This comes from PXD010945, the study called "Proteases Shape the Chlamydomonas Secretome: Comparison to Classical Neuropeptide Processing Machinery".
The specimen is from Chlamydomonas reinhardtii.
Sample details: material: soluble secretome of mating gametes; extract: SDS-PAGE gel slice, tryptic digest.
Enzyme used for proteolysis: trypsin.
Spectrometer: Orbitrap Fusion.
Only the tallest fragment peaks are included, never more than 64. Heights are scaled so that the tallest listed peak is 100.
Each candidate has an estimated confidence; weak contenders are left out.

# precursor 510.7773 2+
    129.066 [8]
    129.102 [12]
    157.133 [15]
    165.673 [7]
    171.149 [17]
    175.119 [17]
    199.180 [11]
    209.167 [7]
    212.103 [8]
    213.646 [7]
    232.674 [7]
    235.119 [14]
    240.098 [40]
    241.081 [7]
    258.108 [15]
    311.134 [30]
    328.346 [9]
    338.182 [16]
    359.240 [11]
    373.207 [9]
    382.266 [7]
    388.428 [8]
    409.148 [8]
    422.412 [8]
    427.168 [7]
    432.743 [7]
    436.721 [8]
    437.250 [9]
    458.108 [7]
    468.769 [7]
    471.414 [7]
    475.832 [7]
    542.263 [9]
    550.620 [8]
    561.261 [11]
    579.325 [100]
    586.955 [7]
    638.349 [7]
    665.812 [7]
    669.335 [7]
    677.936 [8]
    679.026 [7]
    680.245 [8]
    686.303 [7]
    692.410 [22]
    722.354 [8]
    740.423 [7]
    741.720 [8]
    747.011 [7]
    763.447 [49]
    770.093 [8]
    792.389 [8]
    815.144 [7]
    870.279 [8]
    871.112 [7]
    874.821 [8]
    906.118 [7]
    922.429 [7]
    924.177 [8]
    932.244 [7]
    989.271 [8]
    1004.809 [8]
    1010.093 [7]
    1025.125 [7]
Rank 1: EQAIGYLAR
Conf.: 99%
Runners-up: -
Elemental formula: C45H73N13O14
Calculated mass: 1019.5400 Da
Intensity explained: 39%
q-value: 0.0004
Order taken from the database: E1-Q2, G5-Y6, L7-A8
Matched peaks: y5 579.33, y7 763.45, b2-H2O 240.10, b3-H2O 311.13, y6 692.41, y1 175.12, b2 258.11, y3 359.24, b2-NH3 241.08